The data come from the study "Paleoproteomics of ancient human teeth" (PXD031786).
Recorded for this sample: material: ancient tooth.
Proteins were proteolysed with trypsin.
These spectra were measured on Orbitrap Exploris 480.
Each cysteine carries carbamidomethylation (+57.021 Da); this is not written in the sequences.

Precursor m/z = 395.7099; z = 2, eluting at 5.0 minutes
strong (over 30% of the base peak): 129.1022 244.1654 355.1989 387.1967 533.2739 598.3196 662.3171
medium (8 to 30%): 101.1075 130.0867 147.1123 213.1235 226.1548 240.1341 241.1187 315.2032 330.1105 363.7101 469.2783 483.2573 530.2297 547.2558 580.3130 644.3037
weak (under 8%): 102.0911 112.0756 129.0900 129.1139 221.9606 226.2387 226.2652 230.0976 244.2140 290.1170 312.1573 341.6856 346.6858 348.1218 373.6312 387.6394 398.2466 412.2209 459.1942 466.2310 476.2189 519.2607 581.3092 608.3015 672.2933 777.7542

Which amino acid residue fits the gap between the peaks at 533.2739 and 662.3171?
The match is glutamate (E): gap 129.0432, residue mass 129.0426.

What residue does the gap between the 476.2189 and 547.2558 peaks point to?
The two peaks differ by 71.0369; this matches alanine (A), residue mass 71.0371.

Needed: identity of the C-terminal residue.
That is lysine (K).

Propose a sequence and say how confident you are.
KEAM[+15.9949]APK
P(correct): 99%
Next best: none close

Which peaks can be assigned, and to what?
147.1123 -> y(1) | 244.1654 -> y(2) | 315.2032 -> y(3) | 533.2739 -> y(5) | 662.3171 -> y(6) | 476.2189 -> b(4) | 547.2558 -> b(5) | 644.3037 -> b(6) | 129.1022 -> y(1)-H2O | 130.0867 -> y(1)-NH3 | 226.1548 -> y(2)-H2O | 469.2783 -> y(5)-CH4SO | 598.3196 -> y(6)-CH4SO | 240.1341 -> b(2)-H2O | 241.1187 -> b(2)-NH3 | 312.1573 -> b(3)-NH3 | 412.2209 -> b(4)-CH4SO | 459.1942 -> b(4)-NH3 | 230.0976 -> b(4)-NH3++ | 483.2573 -> b(5)-CH4SO | 530.2297 -> b(5)-NH3 | 101.1075 -> a(1) | 519.2607 -> a(5) | 363.7101 -> precursor-CH4SO++ | 387.1967 -> precursor-NH3++ | 290.1170 -> internal-AM[+15.9949]A | 330.1105 -> internal-EAM[+15.9949]-H2O | 348.1218 -> internal-EAM[+15.9949]